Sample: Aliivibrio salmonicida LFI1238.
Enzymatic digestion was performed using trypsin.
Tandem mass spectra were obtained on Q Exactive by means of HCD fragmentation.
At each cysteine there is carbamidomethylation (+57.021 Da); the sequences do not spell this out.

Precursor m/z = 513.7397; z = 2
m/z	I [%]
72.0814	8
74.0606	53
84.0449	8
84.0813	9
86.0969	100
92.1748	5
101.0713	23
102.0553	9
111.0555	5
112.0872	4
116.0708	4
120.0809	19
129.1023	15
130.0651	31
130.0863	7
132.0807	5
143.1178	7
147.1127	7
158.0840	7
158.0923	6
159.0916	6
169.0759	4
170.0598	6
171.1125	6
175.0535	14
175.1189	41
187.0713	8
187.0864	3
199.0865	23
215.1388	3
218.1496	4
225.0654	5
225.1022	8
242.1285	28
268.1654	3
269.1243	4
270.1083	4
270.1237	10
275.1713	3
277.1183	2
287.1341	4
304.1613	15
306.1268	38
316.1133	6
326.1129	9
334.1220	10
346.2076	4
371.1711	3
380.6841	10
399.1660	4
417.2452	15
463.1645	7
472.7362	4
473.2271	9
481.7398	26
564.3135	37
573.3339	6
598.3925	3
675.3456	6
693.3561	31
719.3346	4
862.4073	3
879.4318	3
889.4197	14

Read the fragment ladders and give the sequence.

Neutral precursor mass: 1025.465 Da, from m/z 513.7397 at charge 2+.

y ladder from the C-terminus, baseline water + proton = 19.018:
y1 175.1189: +156.1011 = R
y2 304.1613: +129.0424 = E
y3 417.2452: +113.0839 = L/I
y4 564.3135: +147.0683 = F
y5 693.3561: +129.0426 = E
y6 879.4318: +186.0757 = W
Beyond the last y ion, up to the whole peptide (MH+): 147.04 = M(+15.99)

b-ion series, N-terminus onward, starting at 1.007 (a proton):
b2 334.1220: +333.1147 = a gap (could be M(+15.99) + W, in either order)
b3 463.1645: +129.0425 = E

Peptide matched to the spectrum: M(+15.99)WEFLER, computed mass 1025.464 Da. Note that the steps do not separate L from I.

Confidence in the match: very strong
Peaks accounted for: imm L/I = 86.10; y1 = 175.12; a2 = 306.13; y4 = 564.31; y5 = 693.36; prec-CH4SO++ = 481.74; imm F = 120.08; y3 = 417.25; y2 = 304.16; b2-CH4SO = 270.12; b2 = 334.12; imm E = 102.06; imm E-H2O = 84.04; b3 = 463.16; y5-H2O = 675.35; imm W = 159.09; b2-H2O = 316.11; y1-NH3 = 158.09; imm R-NH3 = 112.09; y2-NH3 = 287.13; b3-CH4SO = 399.17; y6 = 879.43; y6-NH3 = 862.41; internal EF = 277.12